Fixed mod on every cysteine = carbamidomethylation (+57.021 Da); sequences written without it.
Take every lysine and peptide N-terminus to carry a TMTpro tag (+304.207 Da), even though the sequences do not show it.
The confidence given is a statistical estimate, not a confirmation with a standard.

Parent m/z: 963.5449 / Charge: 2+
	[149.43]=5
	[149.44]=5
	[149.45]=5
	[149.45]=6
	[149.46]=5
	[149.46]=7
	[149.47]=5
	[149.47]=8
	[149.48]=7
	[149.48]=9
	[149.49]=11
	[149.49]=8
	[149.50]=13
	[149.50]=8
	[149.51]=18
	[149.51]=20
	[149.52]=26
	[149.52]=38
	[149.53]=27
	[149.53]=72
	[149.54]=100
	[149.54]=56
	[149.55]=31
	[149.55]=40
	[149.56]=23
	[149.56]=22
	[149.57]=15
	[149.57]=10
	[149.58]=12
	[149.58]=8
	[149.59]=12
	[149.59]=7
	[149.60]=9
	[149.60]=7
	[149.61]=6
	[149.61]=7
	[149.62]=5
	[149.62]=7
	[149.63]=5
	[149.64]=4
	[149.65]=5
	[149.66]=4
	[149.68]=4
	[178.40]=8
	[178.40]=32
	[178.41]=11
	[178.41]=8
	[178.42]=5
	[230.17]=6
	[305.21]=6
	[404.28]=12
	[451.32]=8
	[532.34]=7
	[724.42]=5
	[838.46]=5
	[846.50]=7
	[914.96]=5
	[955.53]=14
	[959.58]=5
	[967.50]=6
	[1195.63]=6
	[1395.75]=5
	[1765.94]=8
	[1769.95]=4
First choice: VQSLNIENGSEK 90%
Modifications: only the fixed ones
Precursor mass error: +1.9 ppm
Share of listed intensity explained: 7%
Bond coverage: 7 of 11
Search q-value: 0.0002
Organism: Homo sapiens
Peak labels:
305.21 → tag ion
404.28 → b1
451.32 → y1
532.34 → b2
724.42 → y4
838.46 → y5
846.50 → b5
959.58 → b6
967.50 → y6

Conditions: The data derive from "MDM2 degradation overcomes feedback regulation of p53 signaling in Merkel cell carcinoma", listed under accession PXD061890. Organism: Homo sapiens. Digested with trypsin. Instrument and fragmentation method: Orbitrap Fusion Lumos, HCD.